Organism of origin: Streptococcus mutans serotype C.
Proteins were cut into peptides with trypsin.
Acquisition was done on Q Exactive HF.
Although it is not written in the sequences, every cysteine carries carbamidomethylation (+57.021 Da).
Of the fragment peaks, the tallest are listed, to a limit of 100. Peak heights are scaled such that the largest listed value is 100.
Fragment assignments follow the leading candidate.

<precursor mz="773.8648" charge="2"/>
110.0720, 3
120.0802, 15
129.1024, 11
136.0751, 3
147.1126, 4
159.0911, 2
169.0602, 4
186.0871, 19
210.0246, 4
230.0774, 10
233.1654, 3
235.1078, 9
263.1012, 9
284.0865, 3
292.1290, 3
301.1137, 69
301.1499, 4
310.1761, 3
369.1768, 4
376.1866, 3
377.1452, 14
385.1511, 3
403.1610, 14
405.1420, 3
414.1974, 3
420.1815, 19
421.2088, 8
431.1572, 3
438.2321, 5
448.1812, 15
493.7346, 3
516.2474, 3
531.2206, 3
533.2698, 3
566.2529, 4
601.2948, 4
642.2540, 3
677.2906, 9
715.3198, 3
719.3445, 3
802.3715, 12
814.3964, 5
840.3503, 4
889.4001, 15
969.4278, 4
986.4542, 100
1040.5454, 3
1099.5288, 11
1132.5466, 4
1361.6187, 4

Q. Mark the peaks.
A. 147.1126 [y1], 310.1761 [y2], 438.2321 [y3], 601.2948 [y4], 889.4001 [y8], 986.4542 [y9], 493.7346 [y9++], 1099.5288 [y10], 1361.6187 [y12], 186.0871 [b2], 301.1137 [b3], 448.1812 [b4], 802.3715 [b8], 129.1024 [y1-H2O], 421.2088 [y3-NH3], 969.4278 [y9-NH3], 169.0602 [b2-NH3], 284.0865 [b3-NH3], 431.1572 [b4-NH3], 230.0774 [int. ND], 235.1078 [int. DF-CO], 263.1012 [int. DF], 292.1290 [int. YQ], 376.1866 [int. DFL], 377.1452 [int. NDF], 120.0802 [imm. F], 136.0751 [imm. Y]

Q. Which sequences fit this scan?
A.
1) ANDFLPSGGSYQYK, 0.99

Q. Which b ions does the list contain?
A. b2, b3, b4 and b8.

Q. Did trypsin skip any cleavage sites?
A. There are none.

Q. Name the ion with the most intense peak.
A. The annotation at m/z 986.4542 is y9, which stands for the last 9 residues (PSGGSYQYK), charge 1+.

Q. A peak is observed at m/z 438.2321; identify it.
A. The m/z 438.2321 peak is y3, meaning the last 3 residues (QYK), charge 1+.